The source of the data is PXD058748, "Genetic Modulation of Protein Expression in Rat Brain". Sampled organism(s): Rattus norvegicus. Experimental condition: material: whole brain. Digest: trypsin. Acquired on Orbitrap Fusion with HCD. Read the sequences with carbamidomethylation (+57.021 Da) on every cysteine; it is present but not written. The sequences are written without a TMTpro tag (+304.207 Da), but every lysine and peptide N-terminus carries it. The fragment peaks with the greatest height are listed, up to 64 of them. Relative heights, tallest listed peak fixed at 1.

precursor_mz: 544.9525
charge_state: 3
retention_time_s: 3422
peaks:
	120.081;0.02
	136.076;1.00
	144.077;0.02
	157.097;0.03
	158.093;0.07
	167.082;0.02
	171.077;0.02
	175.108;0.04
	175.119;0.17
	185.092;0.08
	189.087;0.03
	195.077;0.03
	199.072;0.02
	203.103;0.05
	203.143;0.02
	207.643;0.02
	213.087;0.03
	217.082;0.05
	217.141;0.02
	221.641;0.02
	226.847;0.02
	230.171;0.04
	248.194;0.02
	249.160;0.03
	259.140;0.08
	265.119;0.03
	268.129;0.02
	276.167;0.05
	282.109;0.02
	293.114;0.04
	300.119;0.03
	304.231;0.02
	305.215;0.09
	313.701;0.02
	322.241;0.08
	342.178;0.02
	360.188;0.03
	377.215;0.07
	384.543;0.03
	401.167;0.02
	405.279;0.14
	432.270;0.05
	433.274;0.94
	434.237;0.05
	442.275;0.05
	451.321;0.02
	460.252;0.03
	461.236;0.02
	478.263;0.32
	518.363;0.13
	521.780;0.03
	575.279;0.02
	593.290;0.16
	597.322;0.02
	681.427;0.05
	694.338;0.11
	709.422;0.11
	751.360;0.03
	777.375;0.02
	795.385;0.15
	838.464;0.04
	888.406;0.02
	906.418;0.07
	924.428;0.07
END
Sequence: QLYETTDTTTR (confident, 99%)
Modified residues: only the fixed ones | Elemental formula: C63[13C]7H114N16[15N]2O26 | Theoretical neutral mass: 1631.8327 Da | Error: +1.8 ppm | Intensity explained: 83% | Protein match: Exportin 7 (Xpo7, F1LQM9) | Protein positions: 18-28
Fragment matches: 136.076 (Y immonium) | 433.274 (b1) | 478.263 (y4) | 175.119 (y1) | 593.290 (y5) | 795.385 (y7) | 405.279 (a1) | 518.363 (a2) | 694.338 (y6) | 709.422 (b3) | 305.215 (whole tag) | 259.140 (y2-NH3) | 185.092 (internal TT-H2O) | 158.093 (y1-NH3) | 906.418 (y8-H2O) | 924.428 (y8) | 377.215 (y3) | 276.167 (y2) | 681.427 (a3) | 203.103 (internal TT) | 217.082 (internal TD) | 293.114 (internal YE) | 175.108 (internal TT-CO) | 838.464 (b4) | 460.252 (y4-H2O) | 360.188 (y3-NH3) | 265.119 (internal YE-CO) | 189.087 (internal TD-CO) | 575.279 (y5-H2O) | 777.375 (y7-H2O) | 461.236 (y4-NH3) | 199.072 (internal TD-H2O)